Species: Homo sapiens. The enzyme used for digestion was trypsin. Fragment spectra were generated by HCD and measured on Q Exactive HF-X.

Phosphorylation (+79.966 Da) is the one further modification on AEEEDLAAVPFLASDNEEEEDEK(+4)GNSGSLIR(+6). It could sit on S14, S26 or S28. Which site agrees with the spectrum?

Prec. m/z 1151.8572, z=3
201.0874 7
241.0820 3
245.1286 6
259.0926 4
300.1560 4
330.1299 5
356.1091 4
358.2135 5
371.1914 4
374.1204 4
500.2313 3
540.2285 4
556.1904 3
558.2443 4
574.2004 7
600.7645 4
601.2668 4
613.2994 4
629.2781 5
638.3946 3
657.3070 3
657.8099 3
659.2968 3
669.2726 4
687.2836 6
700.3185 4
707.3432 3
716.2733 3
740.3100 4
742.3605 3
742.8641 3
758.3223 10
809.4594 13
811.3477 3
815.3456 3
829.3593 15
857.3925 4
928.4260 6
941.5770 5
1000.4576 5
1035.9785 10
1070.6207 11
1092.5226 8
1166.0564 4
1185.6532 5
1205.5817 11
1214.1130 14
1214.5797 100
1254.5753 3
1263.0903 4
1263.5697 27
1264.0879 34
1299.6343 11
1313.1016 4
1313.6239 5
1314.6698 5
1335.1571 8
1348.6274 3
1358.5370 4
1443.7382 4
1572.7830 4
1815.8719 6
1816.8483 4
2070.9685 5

The answer is S14, corresponding to AEEEDLAAVPFLAS(ph)DNEEEEDEK(+4)GNSGSLIR(+6). Evidence: y8 at 809.4594, y10 at 1070.6207 and y16 at 1815.8719. Fits S14. Does not fit S26. Compatible with y8 at 809.4594, y10 at 1070.6207 and y16 at 1815.8719: S14. Not compatible: S28.

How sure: 99%
Assignments: 201.0874 is b2, 241.0820 is internal EE-H2O, 245.1286 is internal PF, 259.0926 is internal EE, 300.1560 is internal DLA, 330.1299 is b3, 356.1091 is internal EED-H2O, 358.2135 is internal PFL, 371.1914 is internal DLAA, 374.1204 is internal EED, 556.1904 is b5-H2O, 574.2004 is b5, 638.3946 is y6, 669.2726 is b6-H2O, 687.2836 is b6, 740.3100 is b7-H2O, 758.3223 is b7, 809.4594 is y8, 811.3477 is b8-H2O, 829.3593 is b8, 928.4260 is b9, 941.5770 is y9, 1000.4576 is y18-H3PO4²⁺, 1035.9785 is y19-H3PO4²⁺, 1070.6207 is y10, 1092.5226 is y20-H3PO4²⁺, 1166.0564 is y21-H3PO4²⁺, 1185.6532 is y11, 1214.5797 is y22-H3PO4²⁺, 1254.5753 is y22-H2O²⁺, 1263.5697 is y22²⁺, 1299.6343 is y24-H3PO4²⁺, 1313.1016 is y23²⁺, 1335.1571 is y25-H3PO4²⁺, 1348.6274 is y24²⁺, 1443.7382 is y13, 1572.7830 is y14, 1815.8719 is y16, 2070.9685 is y19-H3PO4